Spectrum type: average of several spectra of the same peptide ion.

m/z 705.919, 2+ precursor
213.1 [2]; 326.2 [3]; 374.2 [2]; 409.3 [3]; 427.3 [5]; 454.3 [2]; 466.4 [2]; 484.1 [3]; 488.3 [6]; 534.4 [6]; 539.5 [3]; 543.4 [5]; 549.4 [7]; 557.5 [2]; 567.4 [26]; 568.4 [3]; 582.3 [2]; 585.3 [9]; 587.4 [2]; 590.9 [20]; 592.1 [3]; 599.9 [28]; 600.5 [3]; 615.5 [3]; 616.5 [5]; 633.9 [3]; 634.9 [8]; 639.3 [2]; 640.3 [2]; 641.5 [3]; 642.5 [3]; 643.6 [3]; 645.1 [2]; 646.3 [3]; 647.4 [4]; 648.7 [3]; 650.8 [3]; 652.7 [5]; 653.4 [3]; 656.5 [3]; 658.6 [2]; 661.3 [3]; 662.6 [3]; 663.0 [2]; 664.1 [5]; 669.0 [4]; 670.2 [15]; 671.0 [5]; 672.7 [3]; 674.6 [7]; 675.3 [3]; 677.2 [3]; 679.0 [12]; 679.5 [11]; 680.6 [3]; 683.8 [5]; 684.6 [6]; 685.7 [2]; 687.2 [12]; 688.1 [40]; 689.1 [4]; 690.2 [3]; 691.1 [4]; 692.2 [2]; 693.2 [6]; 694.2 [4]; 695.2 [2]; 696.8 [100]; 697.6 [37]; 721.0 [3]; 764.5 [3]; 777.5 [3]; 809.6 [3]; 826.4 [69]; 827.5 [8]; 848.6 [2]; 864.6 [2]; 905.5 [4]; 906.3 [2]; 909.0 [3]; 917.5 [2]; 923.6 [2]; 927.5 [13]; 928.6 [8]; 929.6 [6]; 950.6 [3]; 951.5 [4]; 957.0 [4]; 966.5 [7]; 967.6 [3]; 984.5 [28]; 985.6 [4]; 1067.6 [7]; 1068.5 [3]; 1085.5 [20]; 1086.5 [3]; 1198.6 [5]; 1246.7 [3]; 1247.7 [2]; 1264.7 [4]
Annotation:
- 374.2: y3 +NLK
- 488.3: y4 +N
- 826.4: y7 +PLQ
- 927.5: y8 +T
- 984.5: y9 +G
- 1085.5: y10 +T
- 1198.6: y11 +L
- 599.9: y11^2+
- 213.1: b2 +VL
- 326.2: b3 +L
- 427.3: b4 +T
- 585.3: b6 +GT
- 923.6: b9 +PLQ
- 1264.7: b12 +NNL
- 966.5: y9-H2O
- 1067.6: y10-H2O
- 590.9: y11-H2O^2+
- 409.3: b4-H2O
- 567.4: b6-H2O
- 777.5: b8-H2O
- 905.5: b9-H2O
- 1246.7: b12-H2O
- 696.8: precursor-H2O^2+
- 568.4: b6-H2O isotope
- 827.5: y7 isotope
- 928.6: y8 isotope
- 967.6: y9-H2O isotope
- 985.6: y9 isotope
- 1086.5: y10 isotope
ID: VLLTGTPLQNNLK (high, 99%)
Monoisotopic mass: 1409.8242 Da
Matched intensity: 53%
Backbone bonds with an ion: 8 of 12
Protein match: ATP-dependent helicase fft3 (fft3, O42861)
Taxon: Schizosaccharomyces pombe
Order taken from the database: V1-L2, P7-Q9, N11-L12

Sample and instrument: Source organism: Schizosaccharomyces pombe. The fragmentation method was CID. MS2 resolution: low (0.5 m/z tolerance).